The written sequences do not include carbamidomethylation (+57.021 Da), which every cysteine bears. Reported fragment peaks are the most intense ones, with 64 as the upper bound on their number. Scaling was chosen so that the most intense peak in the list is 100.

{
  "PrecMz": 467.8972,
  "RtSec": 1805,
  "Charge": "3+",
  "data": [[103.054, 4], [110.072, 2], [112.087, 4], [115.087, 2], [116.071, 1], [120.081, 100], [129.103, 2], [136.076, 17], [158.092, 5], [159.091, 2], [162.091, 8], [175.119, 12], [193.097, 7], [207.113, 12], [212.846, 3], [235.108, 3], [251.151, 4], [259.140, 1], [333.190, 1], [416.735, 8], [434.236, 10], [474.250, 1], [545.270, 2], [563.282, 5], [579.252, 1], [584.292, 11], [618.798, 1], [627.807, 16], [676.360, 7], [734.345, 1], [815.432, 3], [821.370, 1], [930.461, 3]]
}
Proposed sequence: FSGYDRIETGTR
Est. probability: 0.99
Calculated monoisotopic mass: 1400.6684 Da
Mass error: +0.9 ppm
Cleavages seen: 9 of 11
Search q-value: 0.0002
Neutral mass: 1400.670 Da
Residues whose order the peaks leave open: G3-Y4, G10-T11
Fragment assignments:
- imm. R-NH3, 112.087
- imm. F, 120.081
- imm. Y, 136.076
- y1-NH3, 158.092
- y1, 175.119
- a2, 207.113
- b2, 235.108
- y2-NH3, 259.140
- y3, 333.190
- y7++, 416.735
- y4, 434.236
- y8++, 474.250
- y5-H2O, 545.270
- y5, 563.282
- y10++, 584.292
- y11-H2O++, 618.798
- y11++, 627.807
- y6, 676.360
- y7-NH3, 815.432
- y8-NH3, 930.461

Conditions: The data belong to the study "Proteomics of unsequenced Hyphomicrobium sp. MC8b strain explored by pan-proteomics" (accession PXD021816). Origin (species): Hyphomicrobium sp. MC8b. Sample details: strain: MC8b; material: cells; medium: mineral minimal medium; time: exponential phase; genome: PRJEB40967. The digest was prepared with trypsin. What were the spectra measured on? Q Exactive HF.